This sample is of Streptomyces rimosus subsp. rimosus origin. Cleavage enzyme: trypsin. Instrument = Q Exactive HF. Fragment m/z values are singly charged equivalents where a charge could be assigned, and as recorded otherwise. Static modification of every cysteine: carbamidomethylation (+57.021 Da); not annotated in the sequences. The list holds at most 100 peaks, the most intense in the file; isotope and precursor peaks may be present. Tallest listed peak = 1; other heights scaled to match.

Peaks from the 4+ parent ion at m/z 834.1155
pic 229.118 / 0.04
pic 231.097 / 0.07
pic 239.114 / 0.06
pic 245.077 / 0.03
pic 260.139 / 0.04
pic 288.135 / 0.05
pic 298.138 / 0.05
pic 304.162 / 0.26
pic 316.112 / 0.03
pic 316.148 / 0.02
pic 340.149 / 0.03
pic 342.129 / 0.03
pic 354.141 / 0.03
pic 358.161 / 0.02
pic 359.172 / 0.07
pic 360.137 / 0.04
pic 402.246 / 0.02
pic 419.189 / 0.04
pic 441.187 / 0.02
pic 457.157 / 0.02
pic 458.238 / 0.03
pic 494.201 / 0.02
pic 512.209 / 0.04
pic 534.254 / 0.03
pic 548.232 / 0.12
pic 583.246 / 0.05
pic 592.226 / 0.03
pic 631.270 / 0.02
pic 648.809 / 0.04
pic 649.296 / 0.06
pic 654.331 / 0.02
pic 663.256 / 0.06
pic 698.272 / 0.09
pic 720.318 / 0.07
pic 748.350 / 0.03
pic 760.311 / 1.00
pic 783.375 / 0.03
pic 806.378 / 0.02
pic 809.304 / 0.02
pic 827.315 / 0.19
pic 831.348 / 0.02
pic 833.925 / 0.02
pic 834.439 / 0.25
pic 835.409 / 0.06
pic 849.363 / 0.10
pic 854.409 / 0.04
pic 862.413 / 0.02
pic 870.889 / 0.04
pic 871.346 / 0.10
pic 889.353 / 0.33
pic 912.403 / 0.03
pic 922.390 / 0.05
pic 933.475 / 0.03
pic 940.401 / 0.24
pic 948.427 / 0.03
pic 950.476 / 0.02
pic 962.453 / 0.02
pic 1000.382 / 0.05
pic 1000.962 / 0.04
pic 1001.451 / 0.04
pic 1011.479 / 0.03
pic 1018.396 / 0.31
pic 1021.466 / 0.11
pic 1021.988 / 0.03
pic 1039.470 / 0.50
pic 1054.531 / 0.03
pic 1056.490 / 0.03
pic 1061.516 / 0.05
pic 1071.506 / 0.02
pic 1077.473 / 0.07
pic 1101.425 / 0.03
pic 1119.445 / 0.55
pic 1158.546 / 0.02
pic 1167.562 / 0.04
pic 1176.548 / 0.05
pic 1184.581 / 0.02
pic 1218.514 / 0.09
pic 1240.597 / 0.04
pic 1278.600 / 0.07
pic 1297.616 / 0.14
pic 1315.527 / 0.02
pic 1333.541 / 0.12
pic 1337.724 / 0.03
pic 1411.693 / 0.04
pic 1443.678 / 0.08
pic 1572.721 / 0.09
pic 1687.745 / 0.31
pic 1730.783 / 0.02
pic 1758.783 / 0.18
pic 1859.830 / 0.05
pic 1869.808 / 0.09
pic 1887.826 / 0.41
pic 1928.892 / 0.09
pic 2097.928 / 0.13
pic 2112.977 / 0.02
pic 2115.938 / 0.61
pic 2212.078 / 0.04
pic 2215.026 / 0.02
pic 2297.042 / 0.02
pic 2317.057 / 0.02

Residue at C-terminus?
Arginine (R).

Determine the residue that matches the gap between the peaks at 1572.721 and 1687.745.
Gap: 115.024 | Match: aspartate (D) | Residue mass: 115.027

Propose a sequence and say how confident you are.
HTDSAADELVKEFEDAELDVTEEPDEDER
Confidence: 0.99

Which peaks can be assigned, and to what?
y6+ = 760.311, b19+ = 2115.938, y9+ = 1119.445, b10+ = 1039.470, b17+ = 1887.826, y7+ = 889.353, b15+ = 1687.745, y8+ = 1018.396, y2+ = 304.162, b9+ = 940.401, b8+ = 827.315, b16+ = 1758.783, b19-H2O+ = 2097.928, y11+ = 1333.541, y4+ = 548.232, b10-H2O+ = 1021.466, y7-H2O+ = 871.346, b7+ = 698.272, y10+ = 1218.514, b14+ = 1572.721, b17-H2O+ = 1869.808, b13+ = 1443.678, internal TE = 231.097, b12-H2O+ = 1278.600, b2+ = 239.114, y5+ = 663.256, a17+ = 1859.830, internal DVT-H2O = 298.138, b6+ = 583.246, y8-H2O+ = 1000.382, b9-H2O+ = 922.390, internal LD = 229.118, b12++ = 648.809, b16-H2O++ = 870.889, y3+ = 419.189, b5+ = 512.209, b18++ = 1000.962, internal TEE = 360.137, b11+ = 1167.562, a10+ = 1011.479, internal DEL-H2O = 340.149, a9+ = 912.403, internal ADE = 316.112, y9-H2O+ = 1101.425, internal EPD = 342.129, internal KEFE = 534.254, b3+ = 354.141, internal DE = 245.077, internal DEL = 358.161, b8-H2O+ = 809.304, b5-H2O+ = 494.201, a16+ = 1730.783, internal PDED = 457.157, internal DVT = 316.148, y11-H2O+ = 1315.527

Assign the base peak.
The signal at m/z 760.311 corresponds to y6+, namely the last 6 residues (PDEDER), charge 1+.

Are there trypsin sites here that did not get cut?
Count: 1. Location: after K11.

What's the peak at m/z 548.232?
The peak at m/z 548.232 is the ion y4+, which here means the last 4 residues (EDER), charge 1+.